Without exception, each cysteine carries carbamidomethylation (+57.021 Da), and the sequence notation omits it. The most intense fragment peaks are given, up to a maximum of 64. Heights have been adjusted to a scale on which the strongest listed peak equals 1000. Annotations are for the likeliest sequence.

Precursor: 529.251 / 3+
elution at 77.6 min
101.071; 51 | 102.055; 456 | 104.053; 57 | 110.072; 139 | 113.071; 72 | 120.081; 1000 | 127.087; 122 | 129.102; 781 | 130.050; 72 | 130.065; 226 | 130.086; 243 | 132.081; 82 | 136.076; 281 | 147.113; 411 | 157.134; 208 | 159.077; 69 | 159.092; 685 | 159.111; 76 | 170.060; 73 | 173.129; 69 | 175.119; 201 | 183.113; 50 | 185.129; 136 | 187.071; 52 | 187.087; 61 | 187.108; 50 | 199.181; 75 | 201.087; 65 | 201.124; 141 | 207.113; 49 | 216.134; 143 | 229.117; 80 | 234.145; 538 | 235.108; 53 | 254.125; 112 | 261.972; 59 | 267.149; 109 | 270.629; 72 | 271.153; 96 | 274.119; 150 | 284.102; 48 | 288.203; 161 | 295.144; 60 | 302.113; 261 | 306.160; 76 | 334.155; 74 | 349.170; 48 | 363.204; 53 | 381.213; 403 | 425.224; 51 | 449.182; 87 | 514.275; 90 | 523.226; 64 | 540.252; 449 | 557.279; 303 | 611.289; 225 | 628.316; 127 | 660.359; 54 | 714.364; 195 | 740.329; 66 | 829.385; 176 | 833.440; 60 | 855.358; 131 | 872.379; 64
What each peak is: immonium E 102.055, immonium F 120.081, y1-H2O 129.102, y1-NH3 130.086, y1 147.113, internal DA-CO 159.077, immonium W 159.092, internal DA 187.071, internal AE 201.087, internal FS-CO 207.113, y2-H2O 216.134, y2 234.145, internal FS 235.108, internal FF-CO 267.149, b4-NH3^2 270.629, internal DW-CO 274.119, internal FF 295.144, internal DW 302.113, internal WF-CO 306.160, internal WF 334.155, y5-NH3^2 349.170, y3-H2O 363.204, y3 381.213, b3-NH3 425.224, internal DWF 449.182, b4-NH3 540.252, b4 557.279, b5-NH3 611.289, b5 628.316, y5 714.364, b6-NH3 740.329, y6 829.385, b7-NH3 855.358, b7 872.379
Best match: (+43.01)-NRKDAEDWFFSK - 95%
PTMs: carbamylation on the N-terminus
Molecular formula: C71H100N20O22
Observed mass: 1584.731 Da

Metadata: Material from Homo sapiens was analysed. The proteins underwent trypsin digestion. Fragmentation type: HCD.